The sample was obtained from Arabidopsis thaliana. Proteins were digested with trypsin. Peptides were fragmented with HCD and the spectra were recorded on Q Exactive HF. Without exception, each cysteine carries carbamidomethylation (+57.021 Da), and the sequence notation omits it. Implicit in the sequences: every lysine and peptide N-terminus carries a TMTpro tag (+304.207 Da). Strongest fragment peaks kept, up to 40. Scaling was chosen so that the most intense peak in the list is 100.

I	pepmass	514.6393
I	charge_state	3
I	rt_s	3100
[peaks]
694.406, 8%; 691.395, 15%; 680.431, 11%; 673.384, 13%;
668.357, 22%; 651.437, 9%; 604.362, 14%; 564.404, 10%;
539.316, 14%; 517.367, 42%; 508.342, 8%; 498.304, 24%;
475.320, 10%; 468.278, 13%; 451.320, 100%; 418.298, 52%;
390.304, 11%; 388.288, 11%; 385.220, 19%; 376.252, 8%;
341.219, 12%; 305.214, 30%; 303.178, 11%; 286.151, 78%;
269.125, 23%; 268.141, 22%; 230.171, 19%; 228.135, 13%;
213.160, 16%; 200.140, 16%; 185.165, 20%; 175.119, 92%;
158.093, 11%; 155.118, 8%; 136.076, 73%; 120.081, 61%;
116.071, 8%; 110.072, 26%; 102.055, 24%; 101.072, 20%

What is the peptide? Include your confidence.
LGESAESLK (99%)

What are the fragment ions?
102.06 [immonium E], 305.21 [tag ion], 390.30 [a1], 418.30 [b1], 451.32 [y1], 475.32 [b2], 564.40 [y2], 604.36 [b3], 651.44 [y3], 673.38 [b4-H2O], 691.40 [b4]

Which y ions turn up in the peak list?
y1, y2 and y3.